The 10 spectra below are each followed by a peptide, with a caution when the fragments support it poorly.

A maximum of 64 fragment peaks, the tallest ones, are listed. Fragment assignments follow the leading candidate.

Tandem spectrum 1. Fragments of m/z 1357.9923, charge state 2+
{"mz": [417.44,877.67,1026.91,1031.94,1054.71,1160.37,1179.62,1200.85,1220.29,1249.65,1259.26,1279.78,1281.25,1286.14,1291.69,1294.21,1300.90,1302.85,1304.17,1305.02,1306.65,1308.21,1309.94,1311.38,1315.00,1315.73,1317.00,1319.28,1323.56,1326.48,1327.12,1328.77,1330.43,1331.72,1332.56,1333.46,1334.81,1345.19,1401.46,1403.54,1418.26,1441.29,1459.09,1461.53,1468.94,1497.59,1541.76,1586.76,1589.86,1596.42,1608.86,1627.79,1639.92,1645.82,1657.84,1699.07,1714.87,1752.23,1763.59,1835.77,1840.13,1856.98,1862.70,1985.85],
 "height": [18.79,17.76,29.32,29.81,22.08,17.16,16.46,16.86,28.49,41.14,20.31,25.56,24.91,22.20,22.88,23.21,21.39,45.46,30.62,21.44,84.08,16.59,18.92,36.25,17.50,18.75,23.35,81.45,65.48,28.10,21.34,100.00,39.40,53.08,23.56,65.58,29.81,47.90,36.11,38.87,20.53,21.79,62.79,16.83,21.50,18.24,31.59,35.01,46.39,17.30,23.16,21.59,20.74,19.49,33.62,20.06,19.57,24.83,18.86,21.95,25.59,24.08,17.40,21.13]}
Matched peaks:
* 1311.38 = y11
* 1541.76 = y13 +DD
* 1985.85 = y17
* 1291.69 = y23-18^2+
Best hit: DEDGIAEEEADDDEEGDDEDYDPK
Chance of being right: 0.65
Other candidates: nothing close

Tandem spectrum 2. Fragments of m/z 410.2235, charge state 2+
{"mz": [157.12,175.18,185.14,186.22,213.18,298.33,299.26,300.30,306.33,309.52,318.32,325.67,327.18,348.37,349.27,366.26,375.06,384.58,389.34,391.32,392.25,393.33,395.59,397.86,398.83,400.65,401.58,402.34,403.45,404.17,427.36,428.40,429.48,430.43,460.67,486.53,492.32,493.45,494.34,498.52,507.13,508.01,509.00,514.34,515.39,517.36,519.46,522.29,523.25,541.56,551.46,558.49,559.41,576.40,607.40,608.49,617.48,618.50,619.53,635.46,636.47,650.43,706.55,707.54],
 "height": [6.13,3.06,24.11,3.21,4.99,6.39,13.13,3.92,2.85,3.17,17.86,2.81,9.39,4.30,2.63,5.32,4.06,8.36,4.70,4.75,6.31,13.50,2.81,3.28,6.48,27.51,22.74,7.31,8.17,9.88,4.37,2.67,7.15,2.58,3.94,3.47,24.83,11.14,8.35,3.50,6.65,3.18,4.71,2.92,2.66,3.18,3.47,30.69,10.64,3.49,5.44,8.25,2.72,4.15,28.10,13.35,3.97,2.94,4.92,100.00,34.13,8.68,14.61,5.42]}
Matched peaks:
* 175.18 = y1 +R
* 306.33 = y2 +M
* 393.33 = y3 +S
* 522.29 = y4 +E
* 635.46 = y5 +L
* 318.32 = y5^2+
* 706.55 = y6 +A
* 185.14 = b2 +LA
* 298.33 = b3 +L
* 427.36 = b4 +E
* 514.34 = b5 +S
* 523.25 = y4 M+1
* 636.47 = y5 M+1
* 707.54 = y6 M+1
Best hit: LALESMR
Chance of being right: 0.65
Other candidates: AIIESMR (0.20)
The evidence is split between these peptides.

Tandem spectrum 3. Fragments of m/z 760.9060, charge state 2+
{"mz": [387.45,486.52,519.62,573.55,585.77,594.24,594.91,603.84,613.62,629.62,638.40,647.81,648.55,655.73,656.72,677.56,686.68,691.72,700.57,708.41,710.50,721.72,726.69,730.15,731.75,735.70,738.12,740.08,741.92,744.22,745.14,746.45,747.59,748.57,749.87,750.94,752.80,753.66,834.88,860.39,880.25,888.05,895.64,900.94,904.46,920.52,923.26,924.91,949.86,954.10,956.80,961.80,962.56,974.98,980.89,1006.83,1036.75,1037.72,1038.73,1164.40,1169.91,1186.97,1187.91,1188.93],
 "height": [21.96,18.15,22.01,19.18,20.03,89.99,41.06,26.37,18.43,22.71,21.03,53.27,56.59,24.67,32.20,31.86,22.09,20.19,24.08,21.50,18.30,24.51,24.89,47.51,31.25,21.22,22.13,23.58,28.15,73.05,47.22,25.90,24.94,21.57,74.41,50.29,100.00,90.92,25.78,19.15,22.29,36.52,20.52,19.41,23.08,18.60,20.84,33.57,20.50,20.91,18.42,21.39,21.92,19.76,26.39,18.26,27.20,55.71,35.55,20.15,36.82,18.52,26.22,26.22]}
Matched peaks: none
Best hit: no confident match

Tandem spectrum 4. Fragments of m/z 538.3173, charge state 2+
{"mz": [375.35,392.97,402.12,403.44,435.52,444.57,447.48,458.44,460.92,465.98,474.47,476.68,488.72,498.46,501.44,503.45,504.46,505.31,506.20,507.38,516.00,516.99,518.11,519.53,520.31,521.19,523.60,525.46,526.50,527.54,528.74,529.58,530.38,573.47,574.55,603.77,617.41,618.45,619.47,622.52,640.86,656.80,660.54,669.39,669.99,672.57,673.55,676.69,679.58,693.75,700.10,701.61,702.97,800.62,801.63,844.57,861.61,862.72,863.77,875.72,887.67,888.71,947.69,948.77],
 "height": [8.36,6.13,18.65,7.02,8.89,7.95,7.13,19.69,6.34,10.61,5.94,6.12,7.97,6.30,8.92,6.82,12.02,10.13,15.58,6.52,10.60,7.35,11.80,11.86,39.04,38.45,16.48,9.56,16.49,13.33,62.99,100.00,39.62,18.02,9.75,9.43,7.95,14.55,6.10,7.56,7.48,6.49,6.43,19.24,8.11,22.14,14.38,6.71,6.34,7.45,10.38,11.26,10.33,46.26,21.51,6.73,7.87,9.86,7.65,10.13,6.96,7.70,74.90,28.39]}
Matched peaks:
* 458.44 = y4
* 573.47 = y5 +D
* 672.57 = y6 +V
* 800.62 = y7 +Q
* 947.69 = y8 +F
* 474.47 = y8^2+
* 503.45 = b4
* 618.45 = b5 +D
* 844.57 = b7 +IL
* 529.58 = prec-18^2+
* 619.47 = b5 M+1
* 801.63 = y7 M+1
* 948.77 = y8 M+1
Best hit: KFQVDILGR
Chance of being right: 0.85
Other candidates: nothing close

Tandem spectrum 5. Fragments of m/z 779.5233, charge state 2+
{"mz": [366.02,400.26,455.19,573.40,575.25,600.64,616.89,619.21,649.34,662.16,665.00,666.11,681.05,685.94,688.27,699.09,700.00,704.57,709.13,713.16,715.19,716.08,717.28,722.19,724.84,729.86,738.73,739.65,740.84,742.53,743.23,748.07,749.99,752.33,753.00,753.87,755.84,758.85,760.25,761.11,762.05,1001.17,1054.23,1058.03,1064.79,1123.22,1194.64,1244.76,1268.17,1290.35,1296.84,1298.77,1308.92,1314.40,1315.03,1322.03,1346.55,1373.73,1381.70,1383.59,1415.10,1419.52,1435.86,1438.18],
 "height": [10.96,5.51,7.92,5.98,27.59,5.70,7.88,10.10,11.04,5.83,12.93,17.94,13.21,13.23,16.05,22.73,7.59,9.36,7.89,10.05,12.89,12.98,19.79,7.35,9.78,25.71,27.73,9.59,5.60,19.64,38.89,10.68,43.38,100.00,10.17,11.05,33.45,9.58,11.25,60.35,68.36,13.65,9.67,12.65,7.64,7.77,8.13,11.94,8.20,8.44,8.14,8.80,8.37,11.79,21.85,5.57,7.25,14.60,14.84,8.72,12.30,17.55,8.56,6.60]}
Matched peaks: none
Best hit: no reliable match

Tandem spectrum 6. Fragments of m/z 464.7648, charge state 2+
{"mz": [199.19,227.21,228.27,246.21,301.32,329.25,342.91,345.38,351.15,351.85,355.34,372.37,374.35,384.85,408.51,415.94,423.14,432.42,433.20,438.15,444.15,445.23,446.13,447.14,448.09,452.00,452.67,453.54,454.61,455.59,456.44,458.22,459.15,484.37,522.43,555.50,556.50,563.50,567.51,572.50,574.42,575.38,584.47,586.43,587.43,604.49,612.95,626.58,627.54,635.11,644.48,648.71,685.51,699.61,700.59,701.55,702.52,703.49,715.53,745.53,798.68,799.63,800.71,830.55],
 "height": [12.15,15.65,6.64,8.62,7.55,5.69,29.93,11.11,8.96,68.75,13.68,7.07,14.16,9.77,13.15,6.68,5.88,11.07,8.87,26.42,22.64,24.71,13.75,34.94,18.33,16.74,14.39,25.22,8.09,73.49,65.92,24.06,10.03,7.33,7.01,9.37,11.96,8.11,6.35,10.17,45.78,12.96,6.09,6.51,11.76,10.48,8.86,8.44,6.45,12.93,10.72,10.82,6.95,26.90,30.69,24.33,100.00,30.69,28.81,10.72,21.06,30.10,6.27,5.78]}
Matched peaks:
* 246.21 = y2 +AR
* 345.38 = y3 +V
* 586.43 = y5 +LQ
* 584.47 = b5
* 567.51 = b5-17
* 455.59 = prec-18^2+
Best hit: QVDLQVAR
Chance of being right: 0.55
Other candidates: ILDQNGLR (0.20)
The evidence is split between these peptides.

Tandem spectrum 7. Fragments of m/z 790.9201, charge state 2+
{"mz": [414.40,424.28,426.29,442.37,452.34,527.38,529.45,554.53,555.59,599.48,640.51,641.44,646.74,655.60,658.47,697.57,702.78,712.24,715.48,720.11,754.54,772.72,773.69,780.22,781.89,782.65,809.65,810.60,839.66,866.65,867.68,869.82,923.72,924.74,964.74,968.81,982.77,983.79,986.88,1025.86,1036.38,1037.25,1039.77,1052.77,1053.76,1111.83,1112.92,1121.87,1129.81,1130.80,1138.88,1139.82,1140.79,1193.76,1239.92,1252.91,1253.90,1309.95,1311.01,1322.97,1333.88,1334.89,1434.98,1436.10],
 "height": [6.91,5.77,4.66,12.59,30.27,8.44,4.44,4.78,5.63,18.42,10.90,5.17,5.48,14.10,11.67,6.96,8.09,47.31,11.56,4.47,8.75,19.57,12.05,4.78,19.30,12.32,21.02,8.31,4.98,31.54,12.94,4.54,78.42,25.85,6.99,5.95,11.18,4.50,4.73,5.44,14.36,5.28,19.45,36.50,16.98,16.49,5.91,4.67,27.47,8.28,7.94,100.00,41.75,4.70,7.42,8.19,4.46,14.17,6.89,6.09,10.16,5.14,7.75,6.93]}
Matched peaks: none
Best hit: not identified

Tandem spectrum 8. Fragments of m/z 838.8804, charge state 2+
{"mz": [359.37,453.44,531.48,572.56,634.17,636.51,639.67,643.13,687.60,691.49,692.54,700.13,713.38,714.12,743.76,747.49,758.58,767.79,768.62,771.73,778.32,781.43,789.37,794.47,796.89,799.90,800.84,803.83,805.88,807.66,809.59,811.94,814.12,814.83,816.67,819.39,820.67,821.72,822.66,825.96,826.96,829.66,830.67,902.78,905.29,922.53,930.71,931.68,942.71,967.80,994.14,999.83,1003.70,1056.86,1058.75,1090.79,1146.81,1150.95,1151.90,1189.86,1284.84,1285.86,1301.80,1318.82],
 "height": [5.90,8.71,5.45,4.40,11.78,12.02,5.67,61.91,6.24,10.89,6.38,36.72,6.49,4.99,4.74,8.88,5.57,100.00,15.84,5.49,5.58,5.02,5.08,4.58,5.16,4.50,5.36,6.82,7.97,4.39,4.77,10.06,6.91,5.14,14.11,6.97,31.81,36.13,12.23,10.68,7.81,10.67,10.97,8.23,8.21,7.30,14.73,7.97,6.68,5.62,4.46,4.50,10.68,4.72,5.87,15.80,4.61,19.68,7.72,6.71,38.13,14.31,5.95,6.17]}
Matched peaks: none
Best hit: not identified

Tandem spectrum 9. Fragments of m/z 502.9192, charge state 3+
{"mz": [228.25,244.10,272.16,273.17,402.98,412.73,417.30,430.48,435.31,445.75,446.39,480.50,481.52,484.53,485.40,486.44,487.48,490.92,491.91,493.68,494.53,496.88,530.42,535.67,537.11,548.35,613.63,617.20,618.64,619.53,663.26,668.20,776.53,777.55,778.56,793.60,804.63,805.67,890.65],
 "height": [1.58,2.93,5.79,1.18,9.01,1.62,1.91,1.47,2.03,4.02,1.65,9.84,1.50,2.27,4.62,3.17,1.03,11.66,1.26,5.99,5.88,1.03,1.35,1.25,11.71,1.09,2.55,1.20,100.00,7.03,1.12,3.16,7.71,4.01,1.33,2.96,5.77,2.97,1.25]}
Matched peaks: none
Best hit: unassigned

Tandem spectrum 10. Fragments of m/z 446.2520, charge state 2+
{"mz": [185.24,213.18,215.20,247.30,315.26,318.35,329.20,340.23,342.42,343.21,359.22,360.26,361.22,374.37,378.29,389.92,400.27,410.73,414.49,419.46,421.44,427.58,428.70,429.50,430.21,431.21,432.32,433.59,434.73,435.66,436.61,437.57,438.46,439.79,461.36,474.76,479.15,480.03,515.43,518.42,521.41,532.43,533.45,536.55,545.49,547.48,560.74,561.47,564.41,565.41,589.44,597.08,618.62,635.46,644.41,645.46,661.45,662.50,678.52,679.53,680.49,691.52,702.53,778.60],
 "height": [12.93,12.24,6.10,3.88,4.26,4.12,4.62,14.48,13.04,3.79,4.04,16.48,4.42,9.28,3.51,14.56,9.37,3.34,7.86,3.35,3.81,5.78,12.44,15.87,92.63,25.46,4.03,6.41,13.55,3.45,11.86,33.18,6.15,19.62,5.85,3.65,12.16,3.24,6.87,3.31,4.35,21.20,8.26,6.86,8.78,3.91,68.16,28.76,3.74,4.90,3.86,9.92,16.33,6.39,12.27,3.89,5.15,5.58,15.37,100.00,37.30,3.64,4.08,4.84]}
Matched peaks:
* 374.37 = y3 +LNK
* 461.36 = y4 +S
* 532.43 = y5 +A
* 679.53 = y6 +M(+15.99)
* 340.23 = y6^2+
* 778.60 = y7 +V
* 389.92 = y7^2+
* 213.18 = b2 +LV
* 360.26 = b3 +M(+15.99)
* 518.42 = b5 +AS
* 515.43 = y5-17
* 661.45 = y6-18
* 342.42 = b3-18
* 185.24 = a2
* 437.57 = prec-18^2+
* 361.22 = b3 M+1
* 533.45 = y5 M+1
* 680.49 = y6 M+1
Best hit: LVM(+15.99)ASLNK
Chance of being right: 0.80
Other candidates: nothing close

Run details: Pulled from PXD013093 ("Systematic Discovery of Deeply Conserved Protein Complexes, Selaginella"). Sampled organism(s): Selaginella moellendorffii. The protein sample was treated with trypsin for digestion. The instrument was Orbitrap Fusion Lumos. Low-resolution MS/MS; allow 0.5 m/z on fragment masses.